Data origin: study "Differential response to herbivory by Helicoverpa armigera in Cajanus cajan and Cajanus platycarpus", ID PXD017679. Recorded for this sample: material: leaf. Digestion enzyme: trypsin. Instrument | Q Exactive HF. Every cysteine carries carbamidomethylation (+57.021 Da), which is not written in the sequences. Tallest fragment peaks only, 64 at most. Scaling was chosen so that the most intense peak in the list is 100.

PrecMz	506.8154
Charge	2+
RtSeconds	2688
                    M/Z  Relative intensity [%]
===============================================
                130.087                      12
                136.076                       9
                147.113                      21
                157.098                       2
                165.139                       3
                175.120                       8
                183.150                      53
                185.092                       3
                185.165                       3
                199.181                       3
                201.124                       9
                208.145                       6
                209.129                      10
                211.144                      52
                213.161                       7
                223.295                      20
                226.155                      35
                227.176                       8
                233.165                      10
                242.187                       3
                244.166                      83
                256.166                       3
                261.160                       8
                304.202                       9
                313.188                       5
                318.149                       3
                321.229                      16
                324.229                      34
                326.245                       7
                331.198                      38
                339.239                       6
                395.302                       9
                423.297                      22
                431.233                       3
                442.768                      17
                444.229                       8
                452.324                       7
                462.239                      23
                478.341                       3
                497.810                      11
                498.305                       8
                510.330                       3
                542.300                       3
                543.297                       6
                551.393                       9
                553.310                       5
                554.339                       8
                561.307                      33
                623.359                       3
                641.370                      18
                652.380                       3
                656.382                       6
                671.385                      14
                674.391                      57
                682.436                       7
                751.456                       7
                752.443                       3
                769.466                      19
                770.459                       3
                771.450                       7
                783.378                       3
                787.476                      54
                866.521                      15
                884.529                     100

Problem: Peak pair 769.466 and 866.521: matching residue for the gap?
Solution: The distance between the peaks is 97.055, which fits the residue mass of proline (P), 97.053.

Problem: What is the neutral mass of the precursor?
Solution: 1011.616 Da = 2 × (m/z − 1.00728).

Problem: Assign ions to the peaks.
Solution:
* 130.09 = y1-NH3
* 147.11 = y1
* 157.10 = SP-CO internal
* 183.15 = PL-CO internal
* 185.09 = SP internal
* 185.17 = IV-CO internal
* 199.18 = LI-CO internal
* 208.15 = b2-H2O
* 209.13 = b2-NH3
* 211.14 = PL internal
* 213.16 = IV internal
* 226.16 = b2
* 227.18 = LI internal
* 244.17 = y2
* 313.19 = y3-H2O
* 318.15 = VMS internal
* 321.23 = b3-H2O
* 324.23 = PLI internal
* 326.25 = LIV internal
* 331.20 = y3
* 339.24 = b3
* 423.30 = PLIV internal
* 431.23 = IVMS internal
* 442.77 = y8++
* 444.23 = y4-H2O
* 452.32 = b4
* 462.24 = y4
* 497.81 = p-H2O++
* 498.31 = p-NH3++
* 543.30 = y5-H2O
* 551.39 = b5
* 554.34 = PLIVM internal
* 561.31 = y5
* 641.37 = PLIVMS internal
* 656.38 = y6-H2O
* 674.39 = y6
* 682.44 = b6
* 751.46 = b7-H2O
* 752.44 = b7-NH3
* 769.47 = b7
* 787.48 = y7
* 866.52 = b8
* 884.53 = y8

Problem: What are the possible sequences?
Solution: KPLIVMSPK
Est. probability: 0.99

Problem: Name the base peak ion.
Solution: m/z 884.529 is identified as y8, representing the last 8 residues (PLIVMSPK), charge 1+.

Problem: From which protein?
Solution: 2-oxoglutarate dehydrogenase, mitochondrial (KK1_027441, A0A151S7H9), residues 757 to 765; it is shared, with other genes numbering 1.